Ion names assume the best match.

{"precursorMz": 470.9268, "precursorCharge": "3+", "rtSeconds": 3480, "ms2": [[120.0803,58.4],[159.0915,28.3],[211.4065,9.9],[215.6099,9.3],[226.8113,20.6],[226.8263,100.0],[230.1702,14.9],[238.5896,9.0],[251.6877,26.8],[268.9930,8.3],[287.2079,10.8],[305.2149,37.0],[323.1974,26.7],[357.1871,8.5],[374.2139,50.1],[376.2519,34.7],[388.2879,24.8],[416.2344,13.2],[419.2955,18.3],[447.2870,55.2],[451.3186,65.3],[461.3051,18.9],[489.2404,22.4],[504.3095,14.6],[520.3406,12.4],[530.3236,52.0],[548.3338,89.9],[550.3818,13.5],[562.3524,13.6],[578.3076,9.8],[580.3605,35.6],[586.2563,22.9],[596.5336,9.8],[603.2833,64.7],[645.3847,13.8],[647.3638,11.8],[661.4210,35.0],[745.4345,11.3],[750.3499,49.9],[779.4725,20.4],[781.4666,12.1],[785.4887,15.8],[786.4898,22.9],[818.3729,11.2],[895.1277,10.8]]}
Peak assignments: {"374.2139": "y3 +AQR", "489.2404": "y4 +D", "603.2833": "y5 +N", "750.3499": "y6 +F", "376.2519": "b1 +[TMTpro]-A", "447.2870": "b2 +A", "548.3338": "b3 +T", "661.4210": "b4 +L", "357.1871": "y3-17", "586.2563": "y5-17", "530.3236": "b3-18", "419.2955": "a2", "520.3406": "a3", "120.0803": "F immonium", "305.2149": "intact tag"}
Peptide: [TMTpro]-AATLFNDAQR
Match probability: 0.99
Modified residues: a TMTpro tag on the N-terminus | Calculated monoisotopic mass: 1409.7588 Da | Share of listed intensity explained: 50% | Bond coverage: 7 of 9 | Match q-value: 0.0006

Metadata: Protein cleavage by trypsin. The spectra were recorded on Orbitrap Fusion Lumos.